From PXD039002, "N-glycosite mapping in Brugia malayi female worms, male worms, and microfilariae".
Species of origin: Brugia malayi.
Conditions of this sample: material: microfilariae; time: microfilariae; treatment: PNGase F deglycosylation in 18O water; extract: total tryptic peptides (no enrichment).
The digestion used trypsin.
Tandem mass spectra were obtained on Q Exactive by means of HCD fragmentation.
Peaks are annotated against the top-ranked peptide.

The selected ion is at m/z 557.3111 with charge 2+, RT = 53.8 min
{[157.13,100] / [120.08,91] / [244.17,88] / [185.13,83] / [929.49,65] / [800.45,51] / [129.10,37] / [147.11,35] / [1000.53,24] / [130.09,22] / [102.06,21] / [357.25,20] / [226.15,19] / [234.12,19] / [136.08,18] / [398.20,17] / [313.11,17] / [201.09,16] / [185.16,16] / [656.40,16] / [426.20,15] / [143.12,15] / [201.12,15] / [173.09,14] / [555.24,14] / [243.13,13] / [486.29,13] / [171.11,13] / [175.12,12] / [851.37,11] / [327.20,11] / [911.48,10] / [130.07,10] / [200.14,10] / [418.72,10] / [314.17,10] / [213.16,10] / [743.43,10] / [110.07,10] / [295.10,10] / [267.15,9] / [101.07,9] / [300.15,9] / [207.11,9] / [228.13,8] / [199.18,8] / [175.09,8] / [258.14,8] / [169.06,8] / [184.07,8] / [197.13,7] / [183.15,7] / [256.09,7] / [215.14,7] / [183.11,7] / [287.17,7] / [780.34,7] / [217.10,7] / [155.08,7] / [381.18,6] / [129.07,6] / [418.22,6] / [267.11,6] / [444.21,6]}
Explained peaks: 147.11 y1, 244.17 y2, 357.25 y3, 486.29 y4, 656.40 y6, 743.43 y7, 800.45 y8, 929.49 y9, 1000.53 y10, 185.13 b2, 314.17 b3, 129.10 y1-H2O, 130.09 y1-NH3, 226.15 y2-H2O, 911.48 y9-H2O, 157.13 a2, 143.12 internal GL-CO, 171.11 internal GL, 173.09 internal AE-CO, 201.09 internal AE, 215.14 internal LE-CO, 243.13 internal LE, 258.14 internal SGL, 300.15 internal GLE, 102.06 immonium E
Suggested sequence: LAEGSGLELPK (confidence 0.99)
Calculated mass: 1112.6077 Da; Matched intensity: 60%; Bond coverage: 9 of 10; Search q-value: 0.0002; Observed mass: 1112.608 Da